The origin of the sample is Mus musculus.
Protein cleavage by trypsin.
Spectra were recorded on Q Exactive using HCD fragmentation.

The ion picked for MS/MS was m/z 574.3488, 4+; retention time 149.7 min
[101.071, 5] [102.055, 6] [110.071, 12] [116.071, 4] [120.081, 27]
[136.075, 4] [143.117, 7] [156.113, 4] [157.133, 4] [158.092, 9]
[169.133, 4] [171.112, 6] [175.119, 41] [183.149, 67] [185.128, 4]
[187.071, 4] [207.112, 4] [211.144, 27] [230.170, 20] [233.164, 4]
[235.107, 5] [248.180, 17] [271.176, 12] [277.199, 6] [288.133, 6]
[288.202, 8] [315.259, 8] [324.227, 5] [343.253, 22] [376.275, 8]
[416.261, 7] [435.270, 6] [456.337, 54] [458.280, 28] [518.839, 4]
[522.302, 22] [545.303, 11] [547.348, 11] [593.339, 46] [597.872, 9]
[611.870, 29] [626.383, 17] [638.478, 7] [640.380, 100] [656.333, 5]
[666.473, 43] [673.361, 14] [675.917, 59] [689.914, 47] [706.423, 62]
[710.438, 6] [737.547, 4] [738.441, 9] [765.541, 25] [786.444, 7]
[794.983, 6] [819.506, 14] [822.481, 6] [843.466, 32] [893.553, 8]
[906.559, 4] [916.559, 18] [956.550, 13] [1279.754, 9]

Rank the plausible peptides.
  [+229.1629]-IDLRPVLGEGVPILASFLR: confident, 99%

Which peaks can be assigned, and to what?
imm E = 102.055, imm F = 120.081, internal-LG-CO = 143.117, internal-LA-CO = 157.133, y(1)-NH3 = 158.092, internal-LG = 171.112, y(1) = 175.119, internal-PI-CO = 183.149, internal-LA = 185.128, internal-GE = 187.071, internal-SF-CO = 207.112, internal-PI = 211.144, cleaved tag = 230.170, internal-SF = 235.107, y(2)-NH3 = 271.176, y(2) = 288.202, a(1) = 315.259, internal-PIL = 324.227, b(1) = 343.253, y(3) = 435.270, b(2) = 458.280, b(7) 2+ = 518.839, y(4) = 522.302, b(8) 2+ = 547.348, y(5) = 593.339, b(9) 2+ = 611.870, b(10) 2+ = 640.380, b(11) 2+ = 689.914, y(6) = 706.423, b(4)-NH3 = 710.438, b(12) 2+ = 738.441, b(13) 2+ = 794.983, y(7) = 819.506, b(6)-NH3 = 906.559, y(8) = 916.559, b(10) = 1279.754

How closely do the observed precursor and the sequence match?
The error is -2.8 ppm, given a calculated m/z of 574.3504.

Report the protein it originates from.
Cullin-associated NEDD8-dissociated protein 1 (Cand1, Q6ZQ38), residues 642 to 660.

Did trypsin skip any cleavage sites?
No site was missed.

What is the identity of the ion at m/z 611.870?
It is b(9) 2+ at m/z 611.870: the first 9 residues (IDLRPVLGE), charge 2+.